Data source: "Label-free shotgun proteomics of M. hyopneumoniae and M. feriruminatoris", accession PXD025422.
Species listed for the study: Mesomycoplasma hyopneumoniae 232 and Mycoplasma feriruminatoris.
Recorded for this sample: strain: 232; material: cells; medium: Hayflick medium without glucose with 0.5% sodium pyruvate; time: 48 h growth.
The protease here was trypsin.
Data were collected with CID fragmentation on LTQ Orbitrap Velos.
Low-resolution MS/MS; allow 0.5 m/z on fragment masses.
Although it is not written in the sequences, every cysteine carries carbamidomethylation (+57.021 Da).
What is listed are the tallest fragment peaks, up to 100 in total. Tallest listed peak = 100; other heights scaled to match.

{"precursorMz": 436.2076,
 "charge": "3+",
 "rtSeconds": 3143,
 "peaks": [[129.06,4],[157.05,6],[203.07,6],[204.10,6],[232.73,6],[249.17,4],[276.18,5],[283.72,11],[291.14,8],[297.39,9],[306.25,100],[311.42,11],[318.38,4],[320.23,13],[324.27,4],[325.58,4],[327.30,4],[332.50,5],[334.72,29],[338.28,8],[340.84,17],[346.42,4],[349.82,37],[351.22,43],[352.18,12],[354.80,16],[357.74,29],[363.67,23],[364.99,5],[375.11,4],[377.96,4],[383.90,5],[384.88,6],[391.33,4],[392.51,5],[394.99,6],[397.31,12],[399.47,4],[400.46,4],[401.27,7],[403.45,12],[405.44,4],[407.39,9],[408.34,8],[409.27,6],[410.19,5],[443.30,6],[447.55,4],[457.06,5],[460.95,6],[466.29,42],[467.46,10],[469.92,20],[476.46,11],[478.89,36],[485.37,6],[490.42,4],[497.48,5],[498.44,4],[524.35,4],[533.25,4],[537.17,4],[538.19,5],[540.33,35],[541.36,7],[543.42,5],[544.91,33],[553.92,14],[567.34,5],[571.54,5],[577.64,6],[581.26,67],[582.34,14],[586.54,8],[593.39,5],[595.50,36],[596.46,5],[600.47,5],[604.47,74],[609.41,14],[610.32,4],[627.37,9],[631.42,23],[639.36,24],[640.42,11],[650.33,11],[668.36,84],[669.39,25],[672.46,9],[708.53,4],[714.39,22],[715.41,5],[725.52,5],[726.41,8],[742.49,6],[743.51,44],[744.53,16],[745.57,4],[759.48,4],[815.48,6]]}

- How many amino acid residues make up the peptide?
  Number of residues: 12.

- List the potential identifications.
  VTHGPFSDDFGK (99%)

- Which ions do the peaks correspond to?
  668.36 -> y6, 604.47 -> y11^2+, 581.26 -> y5, 351.22 -> y3, 466.29 -> y4, 478.89 -> b9^2+, 334.72 -> y6^2+, 669.39 -> y6 M+1, 639.36 -> b6, 363.67 -> b7^2+, 469.92 -> b9-18^2+, 354.80 -> b7-18^2+, 553.92 -> y10^2+, 582.34 -> y5 M+1, 320.23 -> b6^2+ or b3-18, 403.45 -> y11^3+, 352.18 -> y3 M+1, 311.42 -> b6-18^2+, 640.42 -> b6 M+1, 650.33 -> y6-18, 467.46 -> y4 M+1, 338.28 -> b3, 726.41 -> b7, 815.48 -> y7

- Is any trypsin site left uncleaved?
  None were missed.